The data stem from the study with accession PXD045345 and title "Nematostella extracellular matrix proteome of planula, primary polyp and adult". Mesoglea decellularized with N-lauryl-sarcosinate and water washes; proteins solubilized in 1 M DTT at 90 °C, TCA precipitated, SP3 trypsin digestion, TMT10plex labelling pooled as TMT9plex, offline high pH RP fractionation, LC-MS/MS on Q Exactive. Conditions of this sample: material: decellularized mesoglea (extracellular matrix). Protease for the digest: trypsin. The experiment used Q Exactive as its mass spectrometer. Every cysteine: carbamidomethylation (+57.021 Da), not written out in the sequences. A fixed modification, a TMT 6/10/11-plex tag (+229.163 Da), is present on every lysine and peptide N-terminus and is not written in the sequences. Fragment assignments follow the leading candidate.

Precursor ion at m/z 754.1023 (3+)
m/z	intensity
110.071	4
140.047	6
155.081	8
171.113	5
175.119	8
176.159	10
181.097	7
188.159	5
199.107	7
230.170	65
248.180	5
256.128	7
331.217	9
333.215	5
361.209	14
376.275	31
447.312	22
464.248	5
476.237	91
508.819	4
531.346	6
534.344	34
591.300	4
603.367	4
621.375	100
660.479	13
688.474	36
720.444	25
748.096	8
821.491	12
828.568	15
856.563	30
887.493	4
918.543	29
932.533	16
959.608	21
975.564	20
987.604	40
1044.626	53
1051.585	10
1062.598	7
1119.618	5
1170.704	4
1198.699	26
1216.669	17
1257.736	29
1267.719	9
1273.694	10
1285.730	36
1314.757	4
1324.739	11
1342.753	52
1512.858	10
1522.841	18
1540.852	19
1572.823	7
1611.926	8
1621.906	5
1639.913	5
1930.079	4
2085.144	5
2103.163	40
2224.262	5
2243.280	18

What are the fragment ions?
155.081: int GP | 171.113: int PT-CO | 181.097: int PT-H2O | 199.107: int PT | 230.170: intact tag | 256.128: int GPT | 331.217: b1 | 376.275: y1 | 447.312: y2 | 534.344: y3 | 603.367: y4-H2O | 621.375: y4 | 660.479: a2 | 688.474: b2 | 720.444: y5 | 748.096: precursor-H2O^3 | 821.491: y6 | 828.568: a4 | 856.563: b4 | 918.543: y7 | 959.608: a5 | 975.564: y8 | 987.604: b5 | 1044.626: b6 | 1062.598: y9 | 1119.618: y10 | 1170.704: a8 | 1198.699: b8 | 1216.669: y11 | 1257.736: a9 | 1267.719: b9-H2O | 1273.694: y12 | 1285.730: b9 | 1314.757: a10 | 1324.739: b10-H2O | 1342.753: b10 | 1512.858: a12 | 1522.841: b12-H2O | 1540.852: b12 | 1572.823: y15 | 1611.926: a13 | 1621.906: b13-H2O | 1639.913: b13 | 1930.079: y16

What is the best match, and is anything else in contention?
#1 TKPAMGPGSGPTVSSAK 99%

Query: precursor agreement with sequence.
By calculation the m/z is 754.1028, which means an error of -0.6 ppm.

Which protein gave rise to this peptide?
Intraflagellar transport protein 56 (NEMVEDRAFT_v1g138962, A7SZB0), residues 5 to 21.

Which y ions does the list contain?
y1, y2, y3, y4, y5, y6, y7, y8, y9, y10, y11, y12, y15 and y16.

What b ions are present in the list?
b1, b2, b4, b5, b6, b8, b9, b10, b12 and b13.